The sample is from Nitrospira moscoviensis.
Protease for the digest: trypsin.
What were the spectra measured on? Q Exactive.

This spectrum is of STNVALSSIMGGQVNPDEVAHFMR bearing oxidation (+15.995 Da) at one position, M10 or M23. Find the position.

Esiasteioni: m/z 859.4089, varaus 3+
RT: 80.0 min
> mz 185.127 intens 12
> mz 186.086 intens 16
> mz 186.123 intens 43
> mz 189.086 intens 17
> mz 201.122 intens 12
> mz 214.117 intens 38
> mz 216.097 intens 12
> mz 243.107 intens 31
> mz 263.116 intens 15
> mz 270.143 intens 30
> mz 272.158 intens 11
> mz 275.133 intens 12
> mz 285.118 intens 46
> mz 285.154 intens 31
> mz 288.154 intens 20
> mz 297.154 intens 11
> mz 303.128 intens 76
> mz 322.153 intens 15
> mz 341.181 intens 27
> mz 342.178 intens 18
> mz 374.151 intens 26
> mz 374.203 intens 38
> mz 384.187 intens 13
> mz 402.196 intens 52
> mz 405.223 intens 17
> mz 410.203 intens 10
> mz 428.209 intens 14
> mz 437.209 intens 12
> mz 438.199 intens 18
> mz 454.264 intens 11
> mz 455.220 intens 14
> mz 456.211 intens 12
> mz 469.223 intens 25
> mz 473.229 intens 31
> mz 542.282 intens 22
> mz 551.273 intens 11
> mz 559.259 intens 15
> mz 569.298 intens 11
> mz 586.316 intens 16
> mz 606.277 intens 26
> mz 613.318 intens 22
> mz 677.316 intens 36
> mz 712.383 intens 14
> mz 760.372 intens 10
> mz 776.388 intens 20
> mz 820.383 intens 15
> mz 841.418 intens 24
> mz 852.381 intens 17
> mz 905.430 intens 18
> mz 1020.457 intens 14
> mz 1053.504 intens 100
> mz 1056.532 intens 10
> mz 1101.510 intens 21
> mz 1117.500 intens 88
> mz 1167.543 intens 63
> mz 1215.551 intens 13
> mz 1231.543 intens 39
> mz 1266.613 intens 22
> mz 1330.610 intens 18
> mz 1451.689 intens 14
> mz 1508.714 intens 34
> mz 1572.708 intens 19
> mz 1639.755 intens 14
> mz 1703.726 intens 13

When tested against y4 at 606.277, y5 at 677.316 and y10 at 1231.543, the placement at M23 holds and the placement at M10 does not. Modification site M23, peptide STNVALSSIMGGQVNPDEVAHFM(+15.99)R.

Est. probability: 99%
Matched peaks: 1053.504 -> y9-CH4SO, 1117.500 -> y9, 303.128 -> b3, 1167.543 -> y10-CH4SO, 402.196 -> b4, 285.118 -> b3-H2O, 186.123 -> internal NV-CO, 1231.543 -> y10, 374.203 -> a4, 214.117 -> internal NV, 677.316 -> y5, 1508.714 -> y14-CH4SO, 243.107 -> internal GGQ, 473.229 -> b5, 285.154 -> internal NVA, 270.143 -> internal LSS-H2O, 606.277 -> y4, 469.223 -> y3, 1266.613 -> y11-CH4SO, 613.318 -> y5-CH4SO, 542.282 -> y4-CH4SO, 1101.510 -> b12-NH3, 288.154 -> internal LSS, 776.388 -> y6, 1572.708 -> y14, 1330.610 -> y11, 342.178 -> internal QVN, 905.430 -> y7, 405.223 -> y3-CH4SO, 852.381 -> y15++, 189.086 -> b2, 586.316 -> b6, 186.086 -> internal GQ, 559.259 -> y9++, 322.153 -> y2, 820.383 -> y15-CH4SO++, 1639.755 -> y15-CH4SO, 712.383 -> y6-CH4SO, 1451.689 -> y13-CH4SO, 1020.457 -> y8, 455.220 -> b5-H2O, 384.187 -> b4-H2O, 185.127 -> internal AL, 275.133 -> a3, 437.209 -> internal EVAH, 201.122 -> internal LS, 216.097 -> internal TN, 456.211 -> b5-NH3, 272.158 -> internal ALS, 760.372 -> b8